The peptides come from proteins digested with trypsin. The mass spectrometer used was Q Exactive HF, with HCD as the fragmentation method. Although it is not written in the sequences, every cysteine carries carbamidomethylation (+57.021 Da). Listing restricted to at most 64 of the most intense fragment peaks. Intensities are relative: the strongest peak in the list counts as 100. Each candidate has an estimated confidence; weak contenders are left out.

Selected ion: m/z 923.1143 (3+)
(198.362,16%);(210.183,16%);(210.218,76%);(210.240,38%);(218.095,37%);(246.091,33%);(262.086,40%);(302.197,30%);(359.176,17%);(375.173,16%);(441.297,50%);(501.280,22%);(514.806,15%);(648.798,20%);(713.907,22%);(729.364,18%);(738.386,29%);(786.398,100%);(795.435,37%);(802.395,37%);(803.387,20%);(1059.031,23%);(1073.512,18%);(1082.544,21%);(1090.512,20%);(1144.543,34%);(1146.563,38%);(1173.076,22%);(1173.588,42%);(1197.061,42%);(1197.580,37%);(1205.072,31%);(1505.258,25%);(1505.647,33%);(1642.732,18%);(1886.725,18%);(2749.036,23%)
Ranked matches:
1. NM[Oxidation]ITGAAQMDGAILVVAATDGPMPQTR + a sodium ion in place of a proton (+21.982 Da) (site open) (confidence 0.35)
Peak labels:
y4	501.280
y6 +PM	729.364
y7 +G	786.398
y10 +ATD	1073.512
y11 +A	1144.543
y21++	1082.544
y23++ +GA	1146.563
b2 +NM[Oxidation]	262.086
b3 +I	375.173
b8	803.387